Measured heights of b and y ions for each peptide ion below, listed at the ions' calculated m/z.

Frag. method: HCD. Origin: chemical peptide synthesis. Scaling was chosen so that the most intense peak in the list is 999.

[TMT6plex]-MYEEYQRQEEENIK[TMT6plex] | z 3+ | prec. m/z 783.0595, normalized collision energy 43
361.211; 869 b1,
376.276; 999 y1,
489.360; 270 y2,
524.274; 390 b2,
603.403; 210 y3,
615.295; 50 b7^2,
653.317; 609 b3,
732.445; 120 y4,
743.845; 40 b9^2,
782.359; 849 b4,
808.367; 50 b10^2,
861.488; 80 y5,
872.888; 60 b11^2,
929.909; 50 b12^2,
945.423; 230 b5,
990.531; 40 y6,
1073.481; 120 b6

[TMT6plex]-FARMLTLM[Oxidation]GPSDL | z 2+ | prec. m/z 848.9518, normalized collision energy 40
132.102; 279 y1,
247.129; 323 y2,
334.161; 206 y3,
377.239; 749 b1,
431.214; 925 y4,
448.276; 646 b2,
475.278; 867 b6^2,
488.235; 294 y5,
531.820; 999 b7^2,
604.377; 529 b3,
605.338; 279 b8^2,
633.849; 88 b9^2,
735.417; 191 b4,
783.404; 59 b12^2,
848.501; 338 b5,
949.549; 632 b6,
1062.633; 514 b7

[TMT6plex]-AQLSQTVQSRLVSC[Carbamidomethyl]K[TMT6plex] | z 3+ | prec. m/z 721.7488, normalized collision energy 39
301.207; 739 b1,
376.276; 509 y1,
429.266; 999 b2,
536.306; 240 y2,
542.350; 480 b3,
623.338; 719 y3,
629.382; 340 b4,
653.379; 90 y9^2,
664.878; 70 b10^2,
703.903; 70 y10^2,
722.407; 519 y4,
757.441; 410 b5,
811.448; 90 y12^2,
814.470; 130 b13^2,
835.491; 230 y5,
858.488; 480 b6,
867.990; 50 y13^2,
932.020; 40 y14^2,
957.557; 190 b7,
1078.624; 50 y7,
1085.615; 110 b8,
1172.647; 90 b9,
1206.683; 70 y8,
1621.889; 120 y12

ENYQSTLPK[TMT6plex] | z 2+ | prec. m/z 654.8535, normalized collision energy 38
244.093; 160 b2,
376.276; 190 y1,
407.156; 20 b3,
473.328; 999 y2,
586.413; 130 y3,
687.460; 80 y4,
774.492; 170 y5,
902.551; 30 y6